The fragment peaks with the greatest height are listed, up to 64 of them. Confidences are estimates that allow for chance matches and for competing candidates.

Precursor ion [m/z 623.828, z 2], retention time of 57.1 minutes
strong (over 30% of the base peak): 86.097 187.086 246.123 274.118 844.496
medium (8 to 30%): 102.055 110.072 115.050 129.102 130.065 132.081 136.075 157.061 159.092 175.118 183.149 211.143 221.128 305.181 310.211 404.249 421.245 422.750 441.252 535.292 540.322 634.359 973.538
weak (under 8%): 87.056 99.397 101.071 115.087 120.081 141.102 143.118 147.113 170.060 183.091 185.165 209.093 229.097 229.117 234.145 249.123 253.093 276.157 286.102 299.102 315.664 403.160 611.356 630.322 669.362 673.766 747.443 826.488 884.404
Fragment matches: y1 +K at 147.113 | y2 +S at 234.145 | y3 +A at 305.181 | y4 +V at 404.249 | y5 +M at 535.292 | y6 +V at 634.359 | y7 +L at 747.443 | y8 +P at 844.496 | y8++ at 422.750 | y9 +E at 973.538 | b2 +SW at 274.118 | b3 +E at 403.160 | y1-H2O at 129.102 | y8-H2O at 826.488 | a2 at 246.123 | internal PL-CO at 183.149 | internal PL at 211.143 | internal PLV at 310.211 | internal PLVM at 441.252 | internal PLVMV at 540.322 | internal PLVMVA at 611.356 | imm(L/I) at 86.097 | imm(E) at 102.055 | imm(W) at 159.092
Suggested sequence: SWEPLVMVASK [high, 99%]
Mods: none
Monoisotopic mass: 1245.6427 Da
Bonds covered: 9 of 10
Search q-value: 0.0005
Protein: LOC100101274 protein (cgl.2.L, Q5U4L0)
Neutral mass: 1245.641 Da
Order not shown by the fragments: S1-W2

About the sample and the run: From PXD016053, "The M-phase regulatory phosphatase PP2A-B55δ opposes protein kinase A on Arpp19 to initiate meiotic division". Sample origin: Xenopus laevis. The study asks which phosphatase dephosphorylates Arpp19 at serine 109 to release Xenopus oocytes from prophase arrest in response to progesterone, and identifies PP2A-B55δ. Proteomic analysis by LC-MS/MS was used in support of this work. The protease here was trypsin. Spectra were acquired on Q Exactive Plus.